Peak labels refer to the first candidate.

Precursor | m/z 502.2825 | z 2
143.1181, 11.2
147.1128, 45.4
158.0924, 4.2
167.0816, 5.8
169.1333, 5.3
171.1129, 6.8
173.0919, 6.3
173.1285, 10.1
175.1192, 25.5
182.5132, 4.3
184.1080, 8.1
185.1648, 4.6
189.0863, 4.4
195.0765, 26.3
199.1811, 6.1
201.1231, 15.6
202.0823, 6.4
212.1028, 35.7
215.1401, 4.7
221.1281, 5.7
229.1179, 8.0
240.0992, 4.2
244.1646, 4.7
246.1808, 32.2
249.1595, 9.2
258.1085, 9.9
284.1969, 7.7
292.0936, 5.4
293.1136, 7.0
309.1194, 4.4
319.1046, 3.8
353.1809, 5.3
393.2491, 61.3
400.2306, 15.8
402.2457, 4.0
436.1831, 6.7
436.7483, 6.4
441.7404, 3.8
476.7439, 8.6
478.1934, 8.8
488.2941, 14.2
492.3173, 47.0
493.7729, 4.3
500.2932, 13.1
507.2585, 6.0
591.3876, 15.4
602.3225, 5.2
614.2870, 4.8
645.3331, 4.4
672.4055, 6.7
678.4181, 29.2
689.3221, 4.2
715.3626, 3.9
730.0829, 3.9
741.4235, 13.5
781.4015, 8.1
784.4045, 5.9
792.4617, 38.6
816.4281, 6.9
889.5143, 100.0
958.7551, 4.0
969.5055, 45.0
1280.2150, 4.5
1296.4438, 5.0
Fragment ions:
147.1128: y1
246.1808: y2
393.2491: y3
492.3173: y4
591.3876: y5
678.4181: y6
792.4617: y7
889.5143: y8
212.1028: b2
436.7483: y8-NH3²⁺
195.0765: b2-NH3
309.1194: b3-NH3
184.1080: a2
493.7729: precursor-NH3²⁺
202.0823: internal NS
Best match: NPNSVVFVK [very high, 99%]
Modified residues: none | Elemental formula: C46H74N12O13 | Theoretical neutral mass: 1002.5498 Da | Mass error: +0.6 ppm | Explained intensity: 54% | Bonds covered: 8 of 8 | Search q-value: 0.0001 | From protein: TOX high mobility group box family member 4 (Tox4, Q8BU11)

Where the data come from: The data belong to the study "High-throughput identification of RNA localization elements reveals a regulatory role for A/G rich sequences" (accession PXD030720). This one is from Mus musculus. The sample: material: RNA pull-down eluate from differentiated neuronal cell lysate; extract: desthiobiotinylated RNA affinity purification. Protease used: trypsin. Instrument used: Q Exactive HF. Fragments with a clear isotope pattern were recalculated as singly charged ions.